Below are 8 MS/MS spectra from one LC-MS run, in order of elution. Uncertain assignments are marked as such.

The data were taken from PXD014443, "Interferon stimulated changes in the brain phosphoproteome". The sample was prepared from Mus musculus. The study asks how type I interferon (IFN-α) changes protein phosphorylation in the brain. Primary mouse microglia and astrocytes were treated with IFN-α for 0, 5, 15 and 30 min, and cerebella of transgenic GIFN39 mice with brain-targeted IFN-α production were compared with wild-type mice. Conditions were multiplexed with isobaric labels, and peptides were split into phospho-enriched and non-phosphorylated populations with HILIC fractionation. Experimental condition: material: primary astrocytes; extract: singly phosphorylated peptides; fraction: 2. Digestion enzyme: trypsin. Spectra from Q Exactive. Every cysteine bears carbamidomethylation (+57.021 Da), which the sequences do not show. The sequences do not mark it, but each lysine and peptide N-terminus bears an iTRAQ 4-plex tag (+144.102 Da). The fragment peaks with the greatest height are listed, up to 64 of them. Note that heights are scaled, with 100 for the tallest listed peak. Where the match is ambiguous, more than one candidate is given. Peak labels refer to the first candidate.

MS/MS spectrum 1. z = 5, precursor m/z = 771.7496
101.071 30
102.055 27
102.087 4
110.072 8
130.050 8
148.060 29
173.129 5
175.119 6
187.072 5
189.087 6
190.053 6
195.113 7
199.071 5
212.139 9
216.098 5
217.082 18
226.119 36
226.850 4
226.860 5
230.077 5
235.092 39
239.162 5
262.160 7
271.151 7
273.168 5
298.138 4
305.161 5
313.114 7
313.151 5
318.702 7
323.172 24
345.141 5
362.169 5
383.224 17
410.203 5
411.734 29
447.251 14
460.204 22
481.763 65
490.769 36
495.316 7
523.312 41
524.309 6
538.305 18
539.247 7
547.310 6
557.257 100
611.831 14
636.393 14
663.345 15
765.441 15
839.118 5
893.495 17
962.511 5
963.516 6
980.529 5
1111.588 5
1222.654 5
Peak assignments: 557.257: y5; 481.763: b8-H2O++; 523.312: b3; 235.092: y2; 490.769: b8++; 226.119: internal-QP; 101.071: imm. Q; 411.734: b6++; 148.060: y1; 102.055: imm. E; 323.172: internal-QPP; 460.204: y4; 217.082: y2-H2O; 538.305: b9-H2O++; 893.495: b7; 383.224: b5++; 765.441: b5; 611.831: b10++; 447.251: b7++; 636.393: b4; 130.050: y1-H2O; 110.072: imm. H; 495.316: a3; 539.247: y5-H2O; 318.702: b4++; 262.160: b3++; 195.113: internal-PP; 189.087: internal-TS; 547.310: b9++; 963.516: b8-H2O isotope; 962.511: b8-H2O; 410.203: internal-PPQS; 313.151: internal-PQS; 1222.654: b10; 216.098: internal-QS; 980.529: b8; 345.141: y3-H2O; 273.168: b1; 187.072: internal-EG
Best hit: QLHIEGASLELS(ph)DDDTESKTSDVN(deam)DTQPPQSE (confidence 15%); or QLHIEGASLELSDDDTESKTS(ph)DVNDTQPPQSE picked at isotope +1 (confidence 15%); or QLHIEGASLELS(ph)DDDTESKTSDVNDTQPPQSE picked at isotope +1 (confidence 15%); or QLHIEGASLELSDDDTES(ph)KTSDVNDTQPPQSE picked at isotope +1 (confidence 10%); or none of these (confidence 45%)

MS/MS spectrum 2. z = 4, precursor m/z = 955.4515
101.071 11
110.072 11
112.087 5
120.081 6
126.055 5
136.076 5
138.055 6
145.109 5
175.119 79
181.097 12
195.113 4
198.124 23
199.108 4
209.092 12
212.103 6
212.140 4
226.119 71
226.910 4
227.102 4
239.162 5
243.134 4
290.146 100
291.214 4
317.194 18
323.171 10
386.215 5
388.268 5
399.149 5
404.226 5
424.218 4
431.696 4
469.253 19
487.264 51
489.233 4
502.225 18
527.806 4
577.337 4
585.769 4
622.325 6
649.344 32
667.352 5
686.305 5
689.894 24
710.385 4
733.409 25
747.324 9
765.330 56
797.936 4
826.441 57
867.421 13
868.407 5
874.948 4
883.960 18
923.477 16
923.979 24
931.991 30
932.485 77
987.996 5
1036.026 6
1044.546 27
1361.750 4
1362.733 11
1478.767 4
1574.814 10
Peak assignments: 290.146: y2; 175.119: y1; 932.485: y17++ isotope; 226.119: internal-PQ; 826.441: y15++; 765.330: b6-H3PO4; 487.264: b4-H3PO4; 931.991: y17++; 1044.546: y19++; 733.409: y13++; 689.894: y12++; 923.979: y17-NH3++ isotope; 198.124: internal-PQ-CO; 317.194: b2; 502.225: y4; 923.477: y17-NH3++; 209.092: internal-EP-H2O; 101.071: imm. Q; 323.171: internal-PPQ; 1036.026: y19-NH3++; 212.103: internal-PN; 112.087: imm. R-NH3; 145.109: cleaved tag; 404.226: b3; 1361.750: y12-NH3; 243.134: internal-LE; 199.108: internal-EP-CO; 195.113: internal-PP; 227.102: internal-EP; 527.806: y9++; 424.218: internal-PPQT; 874.948: y16-NH3++; 797.936: y14++; 577.337: y10++
Best hit: TAST(ph)PT(ph)PPQTGGSLEPQPNGESPQVAVIIRPDDR picked at isotope +2 (confidence 85%); or none of these (confidence 15%)
Bond coverage: 13 of 33
Protein: Eukaryotic translation initiation factor 4 gamma 1 (Eif4g1, Q6NZJ6)
Protein positions: 209-242
Taxon: Mus musculus

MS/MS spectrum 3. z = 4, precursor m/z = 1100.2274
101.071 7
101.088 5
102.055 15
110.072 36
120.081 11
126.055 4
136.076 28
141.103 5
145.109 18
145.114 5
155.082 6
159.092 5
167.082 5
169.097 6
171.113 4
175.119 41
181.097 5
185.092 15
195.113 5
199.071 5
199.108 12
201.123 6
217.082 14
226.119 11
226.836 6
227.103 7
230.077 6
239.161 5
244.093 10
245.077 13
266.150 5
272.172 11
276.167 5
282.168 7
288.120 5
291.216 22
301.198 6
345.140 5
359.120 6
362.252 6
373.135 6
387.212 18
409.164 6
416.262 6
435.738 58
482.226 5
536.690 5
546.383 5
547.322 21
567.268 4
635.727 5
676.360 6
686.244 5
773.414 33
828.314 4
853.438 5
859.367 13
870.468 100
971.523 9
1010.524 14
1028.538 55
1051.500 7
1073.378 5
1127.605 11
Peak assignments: 870.468: y8; 435.738: y8++; 1028.538: y10; 175.119: y1; 110.072: imm. H; 773.414: y7; 136.076: imm. Y; 547.322: y5; 387.212: y7++; 145.109: cleaved tag; 102.055: imm. E; 1010.524: y10-H2O; 217.082: internal-DT; 859.367: b6-H3PO4; 245.077: internal-ED; 199.108: internal-TP; 1127.605: y11; 244.093: internal-DQ; 971.523: y9; 282.168: b1; 101.071: imm. Q; 227.103: internal-PE; 359.120: internal-NDE; 230.077: internal-ND; 373.135: internal-DQE; 676.360: y6; 853.438: y8-NH3; 686.244: b10-H2O++; 482.226: internal-PPESA; 288.120: internal-TEG; 195.113: internal-PP; 276.167: y2; 635.727: b9-H2O++; 536.690: b7++; 199.071: internal-DT-H2O; 345.140: internal-TDQ; 181.097: internal-TP-H2O; 171.113: internal-TP-CO; 567.268: b4-H3PO4
Best hit: HTS(ph)DYEDTDTEGGAYTDQELDETLNDEVGTPPESAITR picked at isotope +2 (confidence 55%); or HT(ph)SDYEDTDTEGGAYTDQELDETLNDEVGTPPESAITR picked at isotope +2 (confidence 20%); or none of these (confidence 25%)

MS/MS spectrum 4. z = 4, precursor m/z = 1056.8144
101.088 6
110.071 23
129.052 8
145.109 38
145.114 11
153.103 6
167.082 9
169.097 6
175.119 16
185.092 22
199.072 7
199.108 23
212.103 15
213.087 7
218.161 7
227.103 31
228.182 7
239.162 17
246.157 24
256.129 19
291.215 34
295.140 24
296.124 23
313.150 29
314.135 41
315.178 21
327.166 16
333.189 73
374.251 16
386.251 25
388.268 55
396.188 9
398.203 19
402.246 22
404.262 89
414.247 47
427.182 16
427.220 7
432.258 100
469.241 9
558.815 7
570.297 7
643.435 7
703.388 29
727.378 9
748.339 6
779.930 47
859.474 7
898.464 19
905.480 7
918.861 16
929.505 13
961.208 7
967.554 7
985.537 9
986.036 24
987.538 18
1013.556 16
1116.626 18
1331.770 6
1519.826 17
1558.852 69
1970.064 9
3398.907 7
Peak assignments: 432.258: b3; 404.262: a3; 333.189: b2; 1558.852: y12; 388.268: y2; 414.247: b3-H2O; 779.930: y12++; 314.135: internal-PES; 145.109: cleaved tag; 291.215: y1; 227.103: internal-PE; 313.150: internal-TPN; 986.036: y16++ isotope; 246.157: b1; 295.140: internal-TPN-H2O; 296.124: internal-PES-H2O; 199.108: internal-TP; 185.092: internal-PS; 315.178: b2-H2O; 1116.626: y8; 212.103: internal-PN; 929.505: b8; 167.082: internal-PS-H2O; 727.378: b6-H2O; 985.537: y16++; 1970.064: y16; 558.815: y8++; 427.220: internal-PESI; 218.161: a1
Best hit: TSVPESIASAGTGS(ph)PSKIITPNTVPMLTPRPYSQPK picked at isotope +2 (confidence 30%); or TSVPESIAS(ph)AGTGSPSKIITPNTVPMLTPRPYSQPK picked at isotope +2 (confidence 20%); or TSVPESIASAGTGSPSKIIT(ph)PNTVPMLTPRPYSQPK picked at isotope +2 (confidence 20%); or TSVPES(ph)IASAGTGSPSKIITPNTVPMLTPRPYSQPK picked at isotope +2 (confidence 10%); or none of these (confidence 20%)

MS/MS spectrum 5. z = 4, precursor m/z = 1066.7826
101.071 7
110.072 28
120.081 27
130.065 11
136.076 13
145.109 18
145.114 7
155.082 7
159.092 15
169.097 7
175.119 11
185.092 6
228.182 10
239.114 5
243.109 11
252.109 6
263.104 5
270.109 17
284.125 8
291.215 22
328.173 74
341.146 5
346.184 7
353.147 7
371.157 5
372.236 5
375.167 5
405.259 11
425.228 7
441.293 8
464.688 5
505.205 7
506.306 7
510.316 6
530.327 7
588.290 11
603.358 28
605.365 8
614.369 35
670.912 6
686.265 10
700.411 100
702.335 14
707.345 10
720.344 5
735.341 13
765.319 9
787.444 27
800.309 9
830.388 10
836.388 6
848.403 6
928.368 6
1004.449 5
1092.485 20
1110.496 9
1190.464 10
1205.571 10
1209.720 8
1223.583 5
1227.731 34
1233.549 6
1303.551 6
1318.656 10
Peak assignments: 700.411: y5; 328.173: b3-H3PO4; 614.369: y9++; 1227.731: y9; 603.358: y4; 110.072: imm. H; 787.444: y6; 120.081: imm. F; 291.215: y1; 1092.485: b9-H3PO4; 145.109: cleaved tag; 270.109: internal-PGD; 159.092: imm. W; 702.335: b6-H3PO4; 136.076: imm. Y; 588.290: b5-H3PO4; 405.259: y2; 243.109: internal-NQ; 1205.571: b10-H3PO4; 1318.656: b11-H3PO4; 1190.464: b9; 830.388: b7-H3PO4; 686.265: b5; 765.319: internal-PYNQFD; 800.309: b6; 605.365: y9-H2O++; 441.293: internal-PAK; 1209.720: y9-H2O; 155.082: internal-PG; 506.306: y3; 425.228: b4-H3PO4; 169.097: internal-PA; 101.071: imm. Q; 505.205: internal-NQFD; 530.327: y7++; 252.109: internal-GGH; 185.092: internal-SP; 1303.551: b10; 928.368: b7; 670.912: y10++; 263.104: internal-FD; 239.114: internal-HT; 371.157: internal-PGDT; 341.146: internal-PAGD; 375.167: internal-PYN
Best hit: GGS(ph)PYNQFDIIPGDTLGGHTGPAGDSWLPAKSPPTNK picked at isotope +2 (confidence 90%)
Bond coverage: 14 of 36
Protein: Trinucleotide repeat-containing gene 6B protein (Tnrc6b, Q8BKI2)
Protein positions: 1407-1443
Taxon: Mus musculus

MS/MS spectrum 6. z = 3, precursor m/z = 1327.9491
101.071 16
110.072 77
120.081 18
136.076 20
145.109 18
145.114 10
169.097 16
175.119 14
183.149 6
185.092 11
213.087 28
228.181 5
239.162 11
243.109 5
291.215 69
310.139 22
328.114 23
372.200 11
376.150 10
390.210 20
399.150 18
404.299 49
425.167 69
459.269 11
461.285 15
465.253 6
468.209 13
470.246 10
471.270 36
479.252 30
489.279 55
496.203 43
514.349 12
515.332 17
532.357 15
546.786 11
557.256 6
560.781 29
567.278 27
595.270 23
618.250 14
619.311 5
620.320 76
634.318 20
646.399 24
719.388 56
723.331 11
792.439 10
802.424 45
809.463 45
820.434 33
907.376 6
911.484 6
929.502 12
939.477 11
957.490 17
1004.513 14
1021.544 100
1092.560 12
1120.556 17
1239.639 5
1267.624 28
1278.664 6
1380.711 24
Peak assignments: 1021.544: y7; 110.072: imm. H; 620.320: b5; 291.215: y1; 425.167: internal-PPDD; 719.388: b6; 489.279: b4; 404.299: y2; 802.424: b7-H2O; 809.463: y5; 496.203: internal-PPDDA; 471.270: b4-H2O; 820.434: b7; 479.252: b8++; 560.781: b9++; 1267.624: b10; 213.087: internal-PD; 646.399: y4; 1380.711: b11; 595.270: internal-PPDDAV; 328.114: internal-PDD; 310.139: internal-PPD; 634.318: b10++; 136.076: imm. Y; 390.210: b3; 120.081: imm. F; 145.109: cleaved tag; 399.150: internal-PDDA; 515.332: y3-NH3; 957.490: b8; 1120.556: b9; 101.071: imm. Q; 461.285: a4; 532.357: y3; 618.250: internal-PDYNQ; 1004.513: y7-NH3; 929.502: a8; 1092.560: a9; 514.349: y3-H2O; 372.200: b3-H2O; 939.477: b8-H2O; 185.092: internal-PD-CO; 470.246: b8-H2O++; 792.439: y5-NH3; 376.150: internal-PDY; 243.109: internal-NQ
Best hit: GTSVMVTHYFLPPDDAVQSDDDS(ph)GTVPDYNQLK picked at isotope +2 (confidence 50%); or GTSVMVTHYFLPPDDAVQS(ph)DDDSGTVPDYNQLK picked at isotope +2 (confidence 35%); or GTSVMVTHYFLPPDDAVQSDDDSGT(ph)VPDYNQLK picked at isotope +2 (confidence 10%)
Protein: Host cell factor 1 (Hcfc1, Q61191)
Protein positions: 1830-1862
Taxon: Mus musculus

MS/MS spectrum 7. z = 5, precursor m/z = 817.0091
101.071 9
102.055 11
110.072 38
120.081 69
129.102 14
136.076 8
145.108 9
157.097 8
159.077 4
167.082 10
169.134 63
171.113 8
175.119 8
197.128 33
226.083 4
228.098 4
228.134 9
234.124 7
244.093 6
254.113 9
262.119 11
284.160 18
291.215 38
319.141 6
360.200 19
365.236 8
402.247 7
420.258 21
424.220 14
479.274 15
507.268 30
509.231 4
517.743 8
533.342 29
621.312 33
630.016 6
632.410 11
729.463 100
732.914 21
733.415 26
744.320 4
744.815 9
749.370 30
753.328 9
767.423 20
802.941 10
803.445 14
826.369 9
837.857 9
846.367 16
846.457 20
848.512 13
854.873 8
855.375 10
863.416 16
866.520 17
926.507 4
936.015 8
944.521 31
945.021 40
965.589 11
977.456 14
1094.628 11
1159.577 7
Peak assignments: 729.463: y5; 120.081: imm. F; 169.134: internal-VP-CO; 945.021: y17-H3PO4++ isotope; 110.072: imm. H; 291.215: y1; 197.128: internal-VP; 621.312: b5; 944.521: y17-H3PO4++; 507.268: b4; 749.370: b6; 533.342: y3; 733.415: y12++ isotope; 732.914: y12++; 420.258: y2; 767.423: y13-H3PO4++; 846.457: y15-H3PO4++; 360.200: b3; 284.160: internal-PVS; 866.520: y6; 863.416: b7; 479.274: a4; 803.445: y14-H3PO4++ isotope; 129.102: internal-GV-CO; 977.456: b8; 848.512: y6-H2O; 965.589: y7; 102.055: imm. E; 262.119: internal-FN; 1094.628: y8; 632.410: y4; 802.941: y14-H3PO4++; 101.071: imm. Q; 228.134: internal-GLG; 145.108: cleaved tag; 365.236: y5++; 157.097: internal-GV; 171.113: internal-GL; 402.247: y2-H2O; 234.124: internal-FN-CO; 244.093: internal-EN; 319.141: internal-GFN; 226.083: internal-EN-H2O; 159.077: internal-TG
Best hit: GTGFNQNNGTGSENFGLGVVPVSAS(ph)PSSVEVHPVLEK picked at isotope +1 (confidence 95%)
Bond coverage: 15 of 36
Protein: YTH domain-containing family protein 3 (Ythdf3, Q8BYK6)
Protein positions: 361-397
Taxon: Mus musculus

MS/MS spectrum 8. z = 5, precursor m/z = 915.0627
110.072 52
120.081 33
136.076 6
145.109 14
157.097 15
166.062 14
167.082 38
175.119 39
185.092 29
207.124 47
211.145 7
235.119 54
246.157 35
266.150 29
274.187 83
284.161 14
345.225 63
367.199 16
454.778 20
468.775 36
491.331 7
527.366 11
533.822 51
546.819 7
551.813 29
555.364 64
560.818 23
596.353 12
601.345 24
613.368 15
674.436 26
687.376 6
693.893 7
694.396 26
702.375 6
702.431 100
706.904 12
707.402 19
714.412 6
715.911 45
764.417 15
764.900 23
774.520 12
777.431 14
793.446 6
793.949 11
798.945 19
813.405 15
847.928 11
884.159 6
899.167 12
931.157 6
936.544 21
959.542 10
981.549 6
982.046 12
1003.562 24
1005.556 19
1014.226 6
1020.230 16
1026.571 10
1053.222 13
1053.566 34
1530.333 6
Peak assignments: 702.431: b5; 274.187: y2; 555.364: b4; 345.225: b2; 235.119: internal-PH; 110.072: imm. H; 533.822: y9++; 207.124: internal-PH-CO; 715.911: y13-H3PO4++; 175.119: y1; 167.082: internal-PS-H2O; 468.775: b7++; 246.157: b1; 120.081: imm. F; 185.092: internal-PS; 551.813: b9-H3PO4++; 266.150: internal-VPS-H2O; 674.436: a5; 601.345: b10-H3PO4++; 764.900: y13++; 936.544: b7; 613.368: y5; 157.097: internal-PS-CO; 145.109: cleaved tag; 284.161: internal-VPS; 527.366: a4; 793.949: b14-H3PO4++ isotope; 847.928: y15-H3PO4++; 211.145: internal-PL; 714.412: y6; 687.376: internal-PTESK; 793.446: b14-H3PO4++
Best hit: TVPLFPHPS(ph)VPSLSPTESKPALQPS(ph)PPTS(ph)PVRTPLEVR (confidence 50%); or TVPLFPHPSVPSLS(ph)PTESKPALQPS(ph)PPTS(ph)PVRTPLEVR (confidence 15%); or TVPLFPHPS(ph)VPSLSPTESKPALQPS(ph)PPT(ph)SPVRTPLEVR (confidence 5%); or none of these (confidence 30%)